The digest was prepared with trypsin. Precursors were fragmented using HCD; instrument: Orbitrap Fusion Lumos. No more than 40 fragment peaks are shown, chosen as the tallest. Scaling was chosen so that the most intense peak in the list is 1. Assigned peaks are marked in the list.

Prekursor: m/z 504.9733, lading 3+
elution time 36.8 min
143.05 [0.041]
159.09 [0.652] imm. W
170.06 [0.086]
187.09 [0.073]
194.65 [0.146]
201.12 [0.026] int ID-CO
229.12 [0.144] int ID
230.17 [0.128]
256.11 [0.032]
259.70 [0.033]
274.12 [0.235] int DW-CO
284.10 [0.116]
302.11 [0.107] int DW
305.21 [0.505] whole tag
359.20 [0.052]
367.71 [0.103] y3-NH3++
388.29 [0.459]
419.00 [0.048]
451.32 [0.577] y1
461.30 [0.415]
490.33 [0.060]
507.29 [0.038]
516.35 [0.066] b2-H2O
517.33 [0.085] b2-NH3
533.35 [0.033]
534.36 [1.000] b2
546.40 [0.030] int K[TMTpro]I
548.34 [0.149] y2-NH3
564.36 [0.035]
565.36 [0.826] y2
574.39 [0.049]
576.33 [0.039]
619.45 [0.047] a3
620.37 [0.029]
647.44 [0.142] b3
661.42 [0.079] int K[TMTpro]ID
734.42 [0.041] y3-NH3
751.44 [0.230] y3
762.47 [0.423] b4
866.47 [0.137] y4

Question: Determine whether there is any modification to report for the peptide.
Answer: Yes, report a TMTpro tag on K2 and a TMTpro tag on K7.

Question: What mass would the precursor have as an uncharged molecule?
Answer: 1511.898 Da = 3 × (m/z − 1.00728).

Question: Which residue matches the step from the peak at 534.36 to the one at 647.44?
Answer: The gap amounts to 113.08; the matching residue is leucine or isoleucine (L/I) at residue mass 113.08.

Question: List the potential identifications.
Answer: {"TK[TMTpro]IDWNK[TMTpro]": "99%"}

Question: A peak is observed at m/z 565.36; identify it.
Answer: What appears at m/z 565.36 is y2, namely the last 2 residues (NK), charge 1+.